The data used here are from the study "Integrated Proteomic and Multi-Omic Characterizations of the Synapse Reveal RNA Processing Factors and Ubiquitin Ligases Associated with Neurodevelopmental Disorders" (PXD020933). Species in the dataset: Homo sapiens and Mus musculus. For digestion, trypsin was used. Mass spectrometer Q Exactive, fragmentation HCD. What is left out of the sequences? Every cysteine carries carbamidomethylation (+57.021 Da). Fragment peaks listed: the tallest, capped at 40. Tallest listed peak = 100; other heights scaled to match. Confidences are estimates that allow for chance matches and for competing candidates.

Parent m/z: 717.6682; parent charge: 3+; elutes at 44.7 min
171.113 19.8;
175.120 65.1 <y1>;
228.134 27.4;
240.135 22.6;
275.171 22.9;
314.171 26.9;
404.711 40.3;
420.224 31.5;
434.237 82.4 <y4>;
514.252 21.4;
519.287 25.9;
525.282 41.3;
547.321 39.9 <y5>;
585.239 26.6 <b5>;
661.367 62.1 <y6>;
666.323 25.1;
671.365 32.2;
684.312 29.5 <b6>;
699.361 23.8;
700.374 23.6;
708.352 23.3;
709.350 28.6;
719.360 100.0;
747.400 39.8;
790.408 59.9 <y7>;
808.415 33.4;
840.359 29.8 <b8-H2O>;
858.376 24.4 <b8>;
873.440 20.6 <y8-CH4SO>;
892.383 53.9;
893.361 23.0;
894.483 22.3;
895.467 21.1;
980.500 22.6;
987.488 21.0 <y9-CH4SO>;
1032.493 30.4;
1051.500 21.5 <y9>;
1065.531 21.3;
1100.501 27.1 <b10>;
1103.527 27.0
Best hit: VPNNCVSSIENM(+15.99)ENISTAR
Estimated probability: 0.99
Theoretical neutral mass: 2149.9732 Da
Mass error: +4.4 ppm
Share of listed intensity explained: 38%
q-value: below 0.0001
Residues the ladder does not order: V1-C5, I9-E10, N11-M12, S16-A18